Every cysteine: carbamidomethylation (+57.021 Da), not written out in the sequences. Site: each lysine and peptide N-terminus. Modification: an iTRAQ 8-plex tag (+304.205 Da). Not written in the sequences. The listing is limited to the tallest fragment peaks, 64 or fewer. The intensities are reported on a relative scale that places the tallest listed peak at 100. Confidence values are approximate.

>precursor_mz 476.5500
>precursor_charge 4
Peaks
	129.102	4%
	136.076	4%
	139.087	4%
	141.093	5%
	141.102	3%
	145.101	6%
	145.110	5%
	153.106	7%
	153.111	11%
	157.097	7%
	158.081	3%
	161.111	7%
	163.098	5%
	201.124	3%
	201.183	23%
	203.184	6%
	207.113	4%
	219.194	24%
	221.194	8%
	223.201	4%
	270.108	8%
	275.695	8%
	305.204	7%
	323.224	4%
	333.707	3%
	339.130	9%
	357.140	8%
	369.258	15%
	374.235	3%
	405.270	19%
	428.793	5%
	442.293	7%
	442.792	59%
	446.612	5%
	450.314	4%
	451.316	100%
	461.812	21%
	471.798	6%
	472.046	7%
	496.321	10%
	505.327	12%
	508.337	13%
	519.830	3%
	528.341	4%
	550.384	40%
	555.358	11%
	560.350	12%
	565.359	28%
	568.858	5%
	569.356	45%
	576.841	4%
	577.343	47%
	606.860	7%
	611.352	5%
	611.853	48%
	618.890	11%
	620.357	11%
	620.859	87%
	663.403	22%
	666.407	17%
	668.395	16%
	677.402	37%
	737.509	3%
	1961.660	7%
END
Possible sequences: {"KFPGDSLVK": 0.99}
PTMs: only the fixed ones
Chemical formula: C67[13C]21H147N20[15N]3O22
Calculated mass: 1902.1707 Da
Precursor mass error: +0.1 ppm
Share of listed intensity explained: 52%
Backbone bonds with an ion: 7 of 8
Order taken from the database: P3-G4
What each peak is:
ion	m/z
SL internal	201.124
PGD internal	270.108
y2²⁺	275.695
PGDS internal	357.140
b1²⁺	369.258
b2²⁺	442.792
y1	451.316
p-H2O⁴⁺	472.046
b4²⁺	519.830
y2	550.384
b5²⁺	577.343
b6-H2O²⁺	611.853
b6²⁺	620.859
b7-H2O²⁺	668.395
b7²⁺	677.402
b1	737.509

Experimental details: The sample was taken from Phaeodactylum tricornutum. Trypsin digestion, iTRAQ 8-plex labelling, fractionation, IMAC phosphopeptide enrichment for phospho runs, LC-MS/MS on LTQ Orbitrap Velos or Velos Pro. Sample details: material: cells; fraction: fraction 2. MS/MS acquired on LTQ Orbitrap Velos.